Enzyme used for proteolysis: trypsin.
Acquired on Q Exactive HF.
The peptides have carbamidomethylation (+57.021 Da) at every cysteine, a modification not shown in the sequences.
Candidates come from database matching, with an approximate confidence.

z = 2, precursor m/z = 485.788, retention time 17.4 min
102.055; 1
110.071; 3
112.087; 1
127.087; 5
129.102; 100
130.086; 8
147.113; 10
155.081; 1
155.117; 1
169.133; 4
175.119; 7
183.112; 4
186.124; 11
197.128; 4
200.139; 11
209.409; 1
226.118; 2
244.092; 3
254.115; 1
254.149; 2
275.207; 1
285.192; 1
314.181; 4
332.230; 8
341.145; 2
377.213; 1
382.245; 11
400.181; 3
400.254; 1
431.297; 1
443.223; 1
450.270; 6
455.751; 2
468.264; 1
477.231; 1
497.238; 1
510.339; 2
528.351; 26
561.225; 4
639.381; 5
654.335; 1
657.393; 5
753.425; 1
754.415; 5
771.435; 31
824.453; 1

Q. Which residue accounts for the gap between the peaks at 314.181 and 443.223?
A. Taking the difference yields 129.042, in agreement with glutamate (E), residue mass 129.043.

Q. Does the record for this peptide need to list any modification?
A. No, nothing to report.

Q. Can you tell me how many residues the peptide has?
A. Peptide length = 9 residues.

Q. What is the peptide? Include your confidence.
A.
  AKNEPVGKK - firm, 99%

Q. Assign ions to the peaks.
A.
y1 +K 147.113
y2 +K 275.207
y3 +G 332.230
y4 +V 431.297
y5 +P 528.351
y6 +E 657.393
y7 +N 771.435
y8++ +K 450.270
b2 +AK 200.139
b3 +N 314.181
b4 +E 443.223
b8 824.453
y1-H2O 129.102
y1-NH3 130.086
y6-H2O 639.381
y7-H2O 753.425
y7-NH3 754.415
y7-H2O++ 377.213
b2-NH3 183.112
int(PV-CO) 169.133
int(GK) 186.124
int(PV) 197.128
int(NE) 244.092
int(PVG) 254.149
int(VGK) 285.192
int(NEP) 341.145
int(PVGK) 382.245
immonium E 102.055